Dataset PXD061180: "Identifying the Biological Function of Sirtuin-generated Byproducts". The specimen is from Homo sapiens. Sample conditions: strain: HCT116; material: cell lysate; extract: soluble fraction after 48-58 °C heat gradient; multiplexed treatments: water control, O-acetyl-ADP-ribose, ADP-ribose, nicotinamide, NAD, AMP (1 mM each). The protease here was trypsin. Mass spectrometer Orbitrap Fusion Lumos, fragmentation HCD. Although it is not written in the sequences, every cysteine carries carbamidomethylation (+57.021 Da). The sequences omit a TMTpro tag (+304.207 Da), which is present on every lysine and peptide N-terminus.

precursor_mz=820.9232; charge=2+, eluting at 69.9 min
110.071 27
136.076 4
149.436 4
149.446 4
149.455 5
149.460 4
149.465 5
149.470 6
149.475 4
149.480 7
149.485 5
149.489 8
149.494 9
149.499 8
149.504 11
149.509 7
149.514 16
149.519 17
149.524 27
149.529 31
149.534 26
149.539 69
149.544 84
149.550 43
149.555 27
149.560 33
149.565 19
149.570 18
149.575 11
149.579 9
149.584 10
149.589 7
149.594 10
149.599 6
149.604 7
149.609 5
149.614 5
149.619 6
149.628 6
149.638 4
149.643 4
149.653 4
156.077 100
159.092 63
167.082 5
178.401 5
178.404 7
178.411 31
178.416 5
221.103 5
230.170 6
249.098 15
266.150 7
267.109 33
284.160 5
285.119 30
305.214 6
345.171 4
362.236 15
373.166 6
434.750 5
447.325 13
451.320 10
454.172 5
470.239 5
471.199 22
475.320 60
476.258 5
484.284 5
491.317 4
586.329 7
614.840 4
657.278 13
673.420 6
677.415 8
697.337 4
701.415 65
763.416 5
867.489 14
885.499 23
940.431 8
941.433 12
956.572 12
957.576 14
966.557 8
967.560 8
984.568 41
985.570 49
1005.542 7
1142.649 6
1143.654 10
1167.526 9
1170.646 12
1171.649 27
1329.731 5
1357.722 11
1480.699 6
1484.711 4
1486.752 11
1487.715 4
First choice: GLPEPSVWWEH
How sure: 99%
Modified residues: only the fixed ones; Intensity explained: 43%; Taxon: Homo sapiens; Measured neutral mass: 1639.832 Da
Ions assigned:
- y1, 156.077
- b4, 701.415
- imm(W), 159.092
- b2, 475.320
- b7 M+1, 985.570
- b7, 984.568
- y2-H2O, 267.109
- y2, 285.119
- imm(H), 110.071
- b6, 885.499
- y3, 471.199
- b1, 362.236
- b6-H2O, 867.489
- a2, 447.325
- y4, 657.278
- b8, 1170.646
- a7, 956.572
- b7-H2O M+1, 967.560
- y7, 940.431
- b7-H2O, 966.557
- internal PSV-H2O, 266.150
- a4, 673.420
- cleaved tag, 305.214
- a8, 1142.649
- internal PSVW, 470.239
- internal PSV, 284.160